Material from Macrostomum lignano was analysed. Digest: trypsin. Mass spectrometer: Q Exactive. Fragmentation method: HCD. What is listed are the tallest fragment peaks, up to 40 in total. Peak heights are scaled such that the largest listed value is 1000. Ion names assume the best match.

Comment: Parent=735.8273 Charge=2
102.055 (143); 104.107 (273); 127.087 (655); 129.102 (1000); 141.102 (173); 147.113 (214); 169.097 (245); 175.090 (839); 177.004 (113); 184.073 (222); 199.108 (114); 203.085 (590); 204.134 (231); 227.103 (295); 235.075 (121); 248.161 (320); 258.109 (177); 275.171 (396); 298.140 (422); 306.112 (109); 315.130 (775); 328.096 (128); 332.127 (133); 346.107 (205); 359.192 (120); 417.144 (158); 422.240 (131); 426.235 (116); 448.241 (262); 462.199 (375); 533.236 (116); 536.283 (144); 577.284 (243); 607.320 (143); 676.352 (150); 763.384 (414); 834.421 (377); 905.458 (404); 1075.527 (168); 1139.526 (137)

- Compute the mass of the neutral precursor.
  With 1.00728 as the proton mass, (m/z − 1.00728) × 2 = 1469.640 Da.

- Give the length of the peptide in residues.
  Residue count: 14.

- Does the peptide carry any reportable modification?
  Yes, the peptide bears oxidation on M5.

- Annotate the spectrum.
  147.113 is y_1 +K, 248.161 is y_2 +T, 448.241 is y_4 +AE, 577.284 is y_5 +E, 676.352 is y_6 +V, 763.384 is y_7 +S, 834.421 is y_8 +A, 905.458 is y_9 +A, 1139.526 is y_11 +SM(ox), 203.085 is b_2 +AM, 332.127 is b_3 +E, 129.102 is y_1-H2O, 359.192 is y_3-H2O, 1075.527 is y_11-CH4SO, 175.090 is a_2, 306.112 is internal-SM(ox)A, 102.055 is immonium E

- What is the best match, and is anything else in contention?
  AMESM(ox)AASVEAETK
Estimated confidence: confident, 99%

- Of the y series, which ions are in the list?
  y1, y2, y4, y5, y6, y7, y8, y9 and y11.

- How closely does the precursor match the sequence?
  Against the calculated m/z of 735.8262, the error is +1.5 ppm.

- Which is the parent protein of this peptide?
  Paramyosin (A0A1I8JI03), residues 1619 to 1632 (other genes whose proteins hold it: 3).

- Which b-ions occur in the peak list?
  b2 and b3.